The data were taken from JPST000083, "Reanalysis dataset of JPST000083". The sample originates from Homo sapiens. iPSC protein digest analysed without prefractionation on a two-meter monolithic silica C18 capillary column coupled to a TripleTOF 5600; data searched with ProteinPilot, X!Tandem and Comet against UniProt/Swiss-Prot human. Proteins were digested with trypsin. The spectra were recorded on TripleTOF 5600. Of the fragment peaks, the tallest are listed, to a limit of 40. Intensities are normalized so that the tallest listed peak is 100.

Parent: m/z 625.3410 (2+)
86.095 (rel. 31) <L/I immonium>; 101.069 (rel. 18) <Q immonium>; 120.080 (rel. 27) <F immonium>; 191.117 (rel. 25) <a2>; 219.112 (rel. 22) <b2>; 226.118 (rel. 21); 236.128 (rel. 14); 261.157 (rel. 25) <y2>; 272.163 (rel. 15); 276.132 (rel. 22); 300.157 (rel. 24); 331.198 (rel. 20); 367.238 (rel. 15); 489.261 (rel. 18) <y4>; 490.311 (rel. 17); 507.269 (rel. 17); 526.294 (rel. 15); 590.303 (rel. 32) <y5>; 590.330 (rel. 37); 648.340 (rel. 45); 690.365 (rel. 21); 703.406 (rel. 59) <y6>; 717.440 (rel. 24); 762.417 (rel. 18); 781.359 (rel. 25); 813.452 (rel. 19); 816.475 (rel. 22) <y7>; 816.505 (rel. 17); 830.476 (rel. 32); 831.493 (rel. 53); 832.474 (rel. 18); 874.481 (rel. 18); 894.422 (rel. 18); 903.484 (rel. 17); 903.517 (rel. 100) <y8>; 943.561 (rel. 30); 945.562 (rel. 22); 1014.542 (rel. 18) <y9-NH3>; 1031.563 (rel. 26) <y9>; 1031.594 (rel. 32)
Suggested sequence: AFQSLLTEVNK [secure]
Chemical formula: C56H92N14O18
Theoretical neutral mass: 1248.6714 Da
Error: -3.2 ppm
Matched intensity: 40%
Bond coverage: 7 of 10
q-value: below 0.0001
Organism: Homo sapiens
Observed mass: 1248.667 Da
Order taken from the database: A1-F2, E8-V9, N10-K11